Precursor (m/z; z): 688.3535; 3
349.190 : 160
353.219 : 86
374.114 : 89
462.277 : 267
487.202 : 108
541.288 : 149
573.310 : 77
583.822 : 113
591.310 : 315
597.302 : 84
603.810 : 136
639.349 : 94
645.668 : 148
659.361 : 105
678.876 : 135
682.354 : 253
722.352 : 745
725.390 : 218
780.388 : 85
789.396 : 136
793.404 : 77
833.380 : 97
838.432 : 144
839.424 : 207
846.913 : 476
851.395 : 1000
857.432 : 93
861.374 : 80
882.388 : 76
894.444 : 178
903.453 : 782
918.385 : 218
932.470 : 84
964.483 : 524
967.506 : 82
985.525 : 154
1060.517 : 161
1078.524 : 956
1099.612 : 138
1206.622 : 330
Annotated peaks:
b3-H2O+: 353.219
internal-LDEE: 487.202
b9-H2O++: 541.288
y5+: 591.310
y10++: 603.810
precursor-H2O+++: 682.354
y6+: 722.352
y13-H2O++: 780.388
y13++: 789.396
y7-H2O+: 833.380
b7-H2O+: 839.424
y14++: 846.913
y7+: 851.395
b7+: 857.432
y15-H2O++: 894.444
y15++: 903.453
y8+: 964.483
y16++: 967.506
b8+: 985.525
y9-H2O+: 1060.517
y9+: 1078.524
y10+: 1206.622
Ranking:
* EKLDEELKNIEMEISSR | confident, 99%
Formula: C86H147N23O33S | Monoisotopic mass: 2062.0252 Da | Mass error: +6.5 ppm | Intensity explained: 75% | Protein match: UPF0496 protein At3g28290 (At3g28290, P0DI78) | Taxon: Arabidopsis thaliana

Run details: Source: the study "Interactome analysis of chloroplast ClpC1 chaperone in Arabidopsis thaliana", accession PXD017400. Origin (species): Arabidopsis thaliana. Experimental condition: material: rosette leaf, StrepTactin affinity eluate. Digestion of the proteins employed trypsin. Mass spectrometer: Q Exactive.